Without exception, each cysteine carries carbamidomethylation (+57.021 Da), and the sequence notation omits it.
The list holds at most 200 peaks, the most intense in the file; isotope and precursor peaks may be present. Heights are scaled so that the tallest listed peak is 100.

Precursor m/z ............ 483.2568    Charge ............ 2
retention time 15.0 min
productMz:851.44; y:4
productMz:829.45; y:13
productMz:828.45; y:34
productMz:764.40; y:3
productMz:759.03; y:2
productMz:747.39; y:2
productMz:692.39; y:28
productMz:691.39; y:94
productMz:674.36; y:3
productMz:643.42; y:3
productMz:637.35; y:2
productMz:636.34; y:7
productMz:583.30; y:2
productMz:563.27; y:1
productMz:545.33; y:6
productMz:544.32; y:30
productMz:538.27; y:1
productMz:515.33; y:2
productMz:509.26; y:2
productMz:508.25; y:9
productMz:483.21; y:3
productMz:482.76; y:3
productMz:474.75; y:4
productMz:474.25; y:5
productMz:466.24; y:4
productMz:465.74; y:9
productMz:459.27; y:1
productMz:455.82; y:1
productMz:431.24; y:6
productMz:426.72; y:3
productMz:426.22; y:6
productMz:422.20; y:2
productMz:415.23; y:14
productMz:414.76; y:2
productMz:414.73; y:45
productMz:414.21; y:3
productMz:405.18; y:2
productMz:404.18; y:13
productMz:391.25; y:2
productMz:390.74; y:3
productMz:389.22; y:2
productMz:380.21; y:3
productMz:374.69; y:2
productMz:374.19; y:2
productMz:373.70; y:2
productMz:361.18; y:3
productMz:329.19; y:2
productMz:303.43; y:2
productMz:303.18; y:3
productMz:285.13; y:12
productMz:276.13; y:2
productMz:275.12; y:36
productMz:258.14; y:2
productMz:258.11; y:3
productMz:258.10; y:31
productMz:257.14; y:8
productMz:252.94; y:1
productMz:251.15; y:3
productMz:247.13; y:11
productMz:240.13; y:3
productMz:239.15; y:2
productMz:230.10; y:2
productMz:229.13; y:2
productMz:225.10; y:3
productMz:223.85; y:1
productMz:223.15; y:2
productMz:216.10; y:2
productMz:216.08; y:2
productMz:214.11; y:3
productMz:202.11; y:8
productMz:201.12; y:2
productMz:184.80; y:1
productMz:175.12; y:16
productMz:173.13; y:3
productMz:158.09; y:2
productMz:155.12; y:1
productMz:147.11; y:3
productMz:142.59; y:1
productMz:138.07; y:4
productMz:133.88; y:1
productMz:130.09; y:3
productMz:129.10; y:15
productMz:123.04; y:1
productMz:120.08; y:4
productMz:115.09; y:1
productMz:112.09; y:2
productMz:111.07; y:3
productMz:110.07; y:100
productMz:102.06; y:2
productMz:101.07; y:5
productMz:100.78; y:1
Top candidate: HHFLQGAR
Estimated confidence: very strong, 99%
Formula: C43H64N16O10
Calculated mass: 964.4991 Da
Share of listed intensity explained: 72%
Bonds covered: 6 of 7
Observed mass: 964.499 Da
Order taken from the database: G6-A7
Annotated peaks: 101.07 Imm-Q, 110.07 Imm-H, 111.07 Imm-H M+1, 112.09 Imm-R-NH3, 120.08 Imm-F, 158.09 y1-NH3, 175.12 y1, 229.13 y2-NH3, 247.13 a2, 257.14 int HF-CO, 258.14 int HF-CO M+1, 275.12 b2, 276.13 b2 M+1, 285.13 int HF, 303.18 y3, 389.22 int FLQ, 404.18 b3-H2O, 405.18 b3-H2O M+1, 414.21 y4-NH3, 414.73 y7^2, 415.23 y7^2 M+1, 422.20 b3, 431.24 y4, 474.25 precursor-H2O^2, 474.75 precursor-H2O^2 M+1, 544.32 y5, 545.33 y5 M+1, 674.36 y6-NH3, 691.39 y6, 692.39 y6 M+1, 828.45 y7, 829.45 y7 M+1

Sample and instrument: Digestion enzyme: trypsin. Mass spectrometer used: Q Exactive HF-X.